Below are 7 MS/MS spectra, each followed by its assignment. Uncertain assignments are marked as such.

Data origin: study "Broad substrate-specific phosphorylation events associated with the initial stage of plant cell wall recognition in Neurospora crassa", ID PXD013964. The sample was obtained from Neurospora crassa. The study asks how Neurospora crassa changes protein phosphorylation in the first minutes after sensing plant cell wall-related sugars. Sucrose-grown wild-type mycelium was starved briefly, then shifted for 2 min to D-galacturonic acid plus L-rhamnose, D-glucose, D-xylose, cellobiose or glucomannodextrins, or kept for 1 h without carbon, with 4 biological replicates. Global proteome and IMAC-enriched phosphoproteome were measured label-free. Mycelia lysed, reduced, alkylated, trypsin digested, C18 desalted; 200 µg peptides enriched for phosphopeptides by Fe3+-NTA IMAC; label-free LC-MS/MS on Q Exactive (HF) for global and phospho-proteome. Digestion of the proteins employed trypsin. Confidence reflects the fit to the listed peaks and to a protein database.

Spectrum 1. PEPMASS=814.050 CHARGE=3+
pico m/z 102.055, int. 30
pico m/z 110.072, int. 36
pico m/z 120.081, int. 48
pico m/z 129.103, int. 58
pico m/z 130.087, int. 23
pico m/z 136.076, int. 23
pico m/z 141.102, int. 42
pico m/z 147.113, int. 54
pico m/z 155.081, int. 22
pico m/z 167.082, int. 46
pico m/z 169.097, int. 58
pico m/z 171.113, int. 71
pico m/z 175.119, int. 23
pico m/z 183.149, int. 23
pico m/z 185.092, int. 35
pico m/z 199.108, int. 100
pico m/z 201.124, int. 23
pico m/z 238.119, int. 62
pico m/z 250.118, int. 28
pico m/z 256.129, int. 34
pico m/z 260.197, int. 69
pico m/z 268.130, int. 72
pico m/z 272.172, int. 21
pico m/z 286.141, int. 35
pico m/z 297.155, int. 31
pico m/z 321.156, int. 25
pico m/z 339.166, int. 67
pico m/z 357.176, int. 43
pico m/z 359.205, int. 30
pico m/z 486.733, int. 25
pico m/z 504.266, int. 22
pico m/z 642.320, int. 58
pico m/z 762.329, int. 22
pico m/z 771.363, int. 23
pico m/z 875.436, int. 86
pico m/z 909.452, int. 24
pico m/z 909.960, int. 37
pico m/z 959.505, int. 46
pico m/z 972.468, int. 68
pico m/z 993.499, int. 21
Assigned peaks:
147.113	y(1)
260.197	y(2)
504.266	y(4)
959.505	y(9)
199.108	b(2)
286.141	b(3)
357.176	b(4)
129.103	y(1)-H2O
130.087	y(1)-NH3
909.452	y(17)-H3PO4++
993.499	y(19)-H3PO4++
268.130	b(3)-H2O
339.166	b(4)-H2O
171.113	a(2)
141.102	AP-CO internal
167.082	PS-H2O internal
169.097	AP internal
185.092	PS internal
201.124	TV internal
238.119	PSA-H2O internal
256.129	PSA internal
297.155	PAQ internal
102.055	E immonium
110.072	H immonium
909.960	y(17)-H3PO4++ M+1
Potential peptides:
- TPSAPAPAQHNELS[Phospho]PSATVEDLK, probability 0.90
Bond coverage: 7 of 22

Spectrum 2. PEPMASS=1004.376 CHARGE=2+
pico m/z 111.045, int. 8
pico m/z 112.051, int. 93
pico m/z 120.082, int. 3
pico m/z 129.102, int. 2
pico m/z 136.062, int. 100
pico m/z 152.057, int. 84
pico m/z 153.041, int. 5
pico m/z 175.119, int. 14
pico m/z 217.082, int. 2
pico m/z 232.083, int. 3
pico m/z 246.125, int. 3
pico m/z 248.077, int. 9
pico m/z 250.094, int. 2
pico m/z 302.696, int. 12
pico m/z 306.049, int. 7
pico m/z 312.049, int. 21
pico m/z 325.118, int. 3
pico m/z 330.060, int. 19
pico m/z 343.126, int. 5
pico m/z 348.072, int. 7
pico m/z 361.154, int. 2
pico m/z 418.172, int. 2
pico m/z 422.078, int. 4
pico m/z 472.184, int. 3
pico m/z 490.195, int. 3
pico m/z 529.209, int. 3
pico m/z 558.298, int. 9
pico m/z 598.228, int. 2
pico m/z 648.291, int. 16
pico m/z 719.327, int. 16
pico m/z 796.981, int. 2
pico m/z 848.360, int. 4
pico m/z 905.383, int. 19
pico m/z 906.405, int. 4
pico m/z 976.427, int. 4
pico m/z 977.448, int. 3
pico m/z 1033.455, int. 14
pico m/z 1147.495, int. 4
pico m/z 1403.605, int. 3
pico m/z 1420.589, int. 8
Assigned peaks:
175.119	y(1)
648.291	y(5)
719.327	y(6)
848.360	y(7)
905.383	y(8)
976.427	y(9)
1033.455	y(10)
1147.495	y(11)
1420.589	y(14)
217.082	b(2)
343.126	b(4)-H3PO4
490.195	b(5)-H3PO4
120.082	F immonium
Potential peptides:
- TDS[Phospho]GFGSENGAGEAGC[Carbamidomethyl]QQR, probability 0.90
- T[Phospho]DSGFGSENGAGEAGC[Carbamidomethyl]QQR, probability 0.05
Positional isomers that this scan does not fully resolve.
Bond coverage: 10 of 18

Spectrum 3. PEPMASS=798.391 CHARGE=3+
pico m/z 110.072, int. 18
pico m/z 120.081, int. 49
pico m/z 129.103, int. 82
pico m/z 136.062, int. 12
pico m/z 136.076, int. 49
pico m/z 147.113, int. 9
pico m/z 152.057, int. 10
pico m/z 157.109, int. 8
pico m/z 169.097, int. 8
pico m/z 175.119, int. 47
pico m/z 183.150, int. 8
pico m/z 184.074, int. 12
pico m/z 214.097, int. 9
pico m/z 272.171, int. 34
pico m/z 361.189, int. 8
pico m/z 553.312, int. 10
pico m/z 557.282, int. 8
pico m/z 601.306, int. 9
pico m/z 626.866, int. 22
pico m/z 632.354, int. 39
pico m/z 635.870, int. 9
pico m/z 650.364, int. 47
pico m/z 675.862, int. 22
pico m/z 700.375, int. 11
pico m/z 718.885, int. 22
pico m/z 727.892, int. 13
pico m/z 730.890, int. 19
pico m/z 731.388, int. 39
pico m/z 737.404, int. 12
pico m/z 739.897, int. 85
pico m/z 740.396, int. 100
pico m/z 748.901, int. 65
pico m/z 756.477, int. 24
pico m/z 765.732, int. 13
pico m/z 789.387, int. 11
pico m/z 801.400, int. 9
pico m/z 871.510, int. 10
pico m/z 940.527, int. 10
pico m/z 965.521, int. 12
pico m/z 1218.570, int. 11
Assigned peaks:
175.119	y(1)
272.171	y(2)
553.312	y(5)
650.364	y(6)
601.306	b(6)
700.375	b(7)
157.109	y(1)-H2O
632.354	y(6)-H2O
965.521	y(9)-NH3
675.862	y(13)-H3PO4++
765.732	precursor-H3PO4+++
120.081	F immonium
Potential peptides:
- RQSSAAVSAST[Phospho]GDLGFKPPPSPR, probability 0.50
- RQSSAAVS[Phospho]ASTGDLGFKPPPSPR, probability 0.20
- RQSSAAVSAS[Phospho]TGDLGFKPPPSPR, probability 0.10
- RQSSAAVSASTGDLGFKPPPS[Phospho]PR, probability 0.10
Positional isomers that this scan does not fully resolve.

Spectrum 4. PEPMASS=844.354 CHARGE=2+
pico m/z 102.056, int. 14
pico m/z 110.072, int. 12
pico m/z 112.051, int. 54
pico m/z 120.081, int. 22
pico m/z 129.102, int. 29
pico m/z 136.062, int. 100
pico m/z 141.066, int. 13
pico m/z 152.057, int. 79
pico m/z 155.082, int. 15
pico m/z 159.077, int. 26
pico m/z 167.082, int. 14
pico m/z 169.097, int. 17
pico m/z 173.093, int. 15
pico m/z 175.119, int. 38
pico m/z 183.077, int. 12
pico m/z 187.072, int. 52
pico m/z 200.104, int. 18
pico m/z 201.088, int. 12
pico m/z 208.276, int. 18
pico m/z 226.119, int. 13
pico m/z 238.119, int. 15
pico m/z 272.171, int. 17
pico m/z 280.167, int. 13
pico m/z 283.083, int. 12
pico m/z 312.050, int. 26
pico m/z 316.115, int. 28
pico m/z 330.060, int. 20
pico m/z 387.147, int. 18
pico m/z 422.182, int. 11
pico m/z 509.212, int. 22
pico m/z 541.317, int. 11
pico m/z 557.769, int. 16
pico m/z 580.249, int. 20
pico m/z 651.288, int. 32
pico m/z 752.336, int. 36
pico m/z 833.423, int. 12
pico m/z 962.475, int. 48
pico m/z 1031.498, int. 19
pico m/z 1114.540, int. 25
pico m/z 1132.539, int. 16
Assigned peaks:
175.119	y(1)
422.182	y(3)
509.212	y(4)
580.249	y(5)
651.288	y(6)
752.336	y(7)
962.475	y(9)
187.072	b(2)
316.115	b(3)
387.147	b(4)
1031.498	y(10)-H3PO4
1132.539	y(11)-H3PO4
159.077	a(2)
102.056	E immonium
Potential peptides:
- GEEAATS[Phospho]PLTAASSC[Carbamidomethyl]R, probability 0.95
Bond coverage: 10 of 15

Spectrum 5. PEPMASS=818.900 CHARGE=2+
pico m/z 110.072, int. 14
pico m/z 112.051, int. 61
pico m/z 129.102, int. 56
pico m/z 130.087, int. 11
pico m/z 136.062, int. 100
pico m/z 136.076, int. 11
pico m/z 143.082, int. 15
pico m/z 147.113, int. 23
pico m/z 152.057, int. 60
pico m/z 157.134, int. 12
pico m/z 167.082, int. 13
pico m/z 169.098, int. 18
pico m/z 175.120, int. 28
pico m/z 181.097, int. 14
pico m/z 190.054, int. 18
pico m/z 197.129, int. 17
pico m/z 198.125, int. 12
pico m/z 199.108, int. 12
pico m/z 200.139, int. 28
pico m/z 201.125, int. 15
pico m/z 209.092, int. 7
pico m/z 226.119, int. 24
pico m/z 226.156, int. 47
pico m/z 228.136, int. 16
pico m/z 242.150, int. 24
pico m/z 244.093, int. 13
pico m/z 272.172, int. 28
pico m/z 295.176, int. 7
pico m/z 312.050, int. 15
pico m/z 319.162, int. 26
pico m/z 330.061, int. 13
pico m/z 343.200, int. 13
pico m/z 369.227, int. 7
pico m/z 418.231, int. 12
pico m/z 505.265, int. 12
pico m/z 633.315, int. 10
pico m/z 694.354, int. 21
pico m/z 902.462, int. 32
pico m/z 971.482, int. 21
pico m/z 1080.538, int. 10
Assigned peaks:
147.113	y(1)
319.162	y(3)
418.231	y(4)
505.265	y(5)
633.315	y(6)
902.462	y(9)
143.082	b(2)
242.150	b(3)
343.200	b(4)
129.102	y(1)-H2O
130.087	y(1)-NH3
971.482	y(10)-H3PO4
Potential peptides:
- AAVTPKS[Phospho]PATQSVGDK, probability 0.99
Bond coverage: 9 of 15

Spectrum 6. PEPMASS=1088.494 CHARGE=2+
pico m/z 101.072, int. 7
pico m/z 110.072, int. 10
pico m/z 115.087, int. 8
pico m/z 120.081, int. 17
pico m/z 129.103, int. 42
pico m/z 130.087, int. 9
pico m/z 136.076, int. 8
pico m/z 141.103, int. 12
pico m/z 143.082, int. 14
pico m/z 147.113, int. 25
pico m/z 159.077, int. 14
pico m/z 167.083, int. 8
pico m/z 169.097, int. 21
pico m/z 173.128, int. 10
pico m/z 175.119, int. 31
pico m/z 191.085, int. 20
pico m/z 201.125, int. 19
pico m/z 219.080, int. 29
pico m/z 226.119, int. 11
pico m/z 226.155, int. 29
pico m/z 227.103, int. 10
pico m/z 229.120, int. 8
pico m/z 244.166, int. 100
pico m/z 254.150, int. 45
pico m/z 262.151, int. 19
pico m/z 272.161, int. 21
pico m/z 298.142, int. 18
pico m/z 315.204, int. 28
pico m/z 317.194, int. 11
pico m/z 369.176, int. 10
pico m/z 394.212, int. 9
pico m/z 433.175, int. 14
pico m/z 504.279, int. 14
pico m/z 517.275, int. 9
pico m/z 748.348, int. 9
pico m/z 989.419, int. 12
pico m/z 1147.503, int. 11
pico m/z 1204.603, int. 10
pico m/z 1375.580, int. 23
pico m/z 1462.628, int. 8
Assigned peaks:
147.113	y(1)
244.166	y(2)
315.204	y(3)
159.077	b(2)
272.161	b(3)
129.103	y(1)-H2O
130.087	y(1)-NH3
226.155	y(2)-H2O
1204.603	y(12)-H3PO4
254.150	b(3)-H2O
110.072	H immonium
Potential peptides:
- ASILSADTDGPHS[Phospho]ASEEIAPK, probability 0.45
- ASILSADTDGPHSAS[Phospho]EEIAPK, probability 0.40
Positional isomers that this scan does not fully resolve.

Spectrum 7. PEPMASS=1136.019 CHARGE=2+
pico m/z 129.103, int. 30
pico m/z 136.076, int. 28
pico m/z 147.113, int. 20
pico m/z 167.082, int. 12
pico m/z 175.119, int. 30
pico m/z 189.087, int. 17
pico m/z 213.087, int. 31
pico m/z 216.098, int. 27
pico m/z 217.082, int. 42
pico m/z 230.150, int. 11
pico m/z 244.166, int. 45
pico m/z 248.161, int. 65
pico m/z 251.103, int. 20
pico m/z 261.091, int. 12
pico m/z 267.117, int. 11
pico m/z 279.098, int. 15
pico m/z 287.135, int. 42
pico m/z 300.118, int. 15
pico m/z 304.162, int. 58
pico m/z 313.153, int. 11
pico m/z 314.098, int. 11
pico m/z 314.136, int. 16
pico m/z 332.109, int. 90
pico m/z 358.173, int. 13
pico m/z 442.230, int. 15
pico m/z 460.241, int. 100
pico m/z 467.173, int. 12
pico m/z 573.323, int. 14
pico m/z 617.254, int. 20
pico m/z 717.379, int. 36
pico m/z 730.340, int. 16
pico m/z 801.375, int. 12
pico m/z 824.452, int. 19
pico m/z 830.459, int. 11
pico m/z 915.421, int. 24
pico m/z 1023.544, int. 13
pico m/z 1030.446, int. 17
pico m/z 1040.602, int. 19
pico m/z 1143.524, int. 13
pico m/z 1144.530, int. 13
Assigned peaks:
147.113	y(1)
248.161	y(2)
460.241	y(4)
573.323	y(5)
717.379	y(7)
830.459	y(8)
1040.602	y(10)
216.098	b(2)
287.135	b(3)
358.173	b(4)
129.103	y(1)-H2O
230.150	y(2)-H2O
442.230	y(4)-H2O
314.136	PDT internal
Potential peptides:
- TNAANS[Phospho]PSVAAS[Phospho]PLLGSLPDTK, probability 0.75
- TNAANSPS[Phospho]VAAS[Phospho]PLLGSLPDTK, probability 0.15
Positional isomers that this scan does not fully resolve.